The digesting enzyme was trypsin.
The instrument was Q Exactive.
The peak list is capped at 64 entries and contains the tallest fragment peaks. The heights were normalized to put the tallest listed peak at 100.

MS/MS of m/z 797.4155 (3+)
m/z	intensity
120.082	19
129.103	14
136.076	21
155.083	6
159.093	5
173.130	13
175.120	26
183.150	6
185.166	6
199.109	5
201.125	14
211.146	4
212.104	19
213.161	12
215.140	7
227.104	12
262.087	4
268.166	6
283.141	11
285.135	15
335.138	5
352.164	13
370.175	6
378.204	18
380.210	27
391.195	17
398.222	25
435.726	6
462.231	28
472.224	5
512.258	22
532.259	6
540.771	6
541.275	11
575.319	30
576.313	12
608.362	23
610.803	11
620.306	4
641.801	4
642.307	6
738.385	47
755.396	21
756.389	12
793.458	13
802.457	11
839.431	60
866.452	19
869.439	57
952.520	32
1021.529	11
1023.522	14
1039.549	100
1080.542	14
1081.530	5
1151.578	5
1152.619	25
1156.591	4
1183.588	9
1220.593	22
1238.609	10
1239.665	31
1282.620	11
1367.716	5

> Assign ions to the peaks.
175.120 y1+, 391.195 y3+, 462.231 y4+, 575.319 y5+, 738.385 y6+, 839.431 y7+, 952.520 y8+, 1039.549 y9+, 1152.619 y10+, 1239.665 y11+, 1367.716 y13+, 285.135 b2+, 398.222 b3+, 608.362 b5+, 755.396 b6+, 378.204 b6++, 869.439 b7+, 1023.522 b9+, 512.258 b9++, 1080.542 b10+, 540.771 b10++, 1151.578 b11+, 1238.609 b12+, 1021.529 y9-H2O+, 380.210 b3-H2O+, 532.259 b10-NH3++, 1220.593 b12-H2O+, 610.803 b12-H2O++, 155.083 internal PG, 173.130 internal SI-CO, 183.150 internal LP-CO, 201.125 internal SI, 211.146 internal LP, 212.104 internal NP, 215.140 internal LT, 262.087 internal M(+15.99)N, 283.141 internal PGGA, 370.175 internal PGGAS, 472.224 internal PIM(+15.99)N, 120.082 imm F, 136.076 imm Y

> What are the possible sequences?
* HFLPIM(+15.99)NPGGASISLTYIASER, probability 0.99

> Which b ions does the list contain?
b2, b3, b5, b6, b7, b9, b10, b11 and b12.

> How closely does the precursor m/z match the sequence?
theoretical_mz=797.4106; error=+6.1 ppm.

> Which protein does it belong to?
Enoyl-[acyl-carrier-protein] reductase [NADH], chloroplastic (MOD1, Q9SLA8), residues 248 to 269 (not unique: other genes encoding it, 1).

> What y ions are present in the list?
y1, y3, y4, y5, y6, y7, y8, y9, y10, y11 and y13.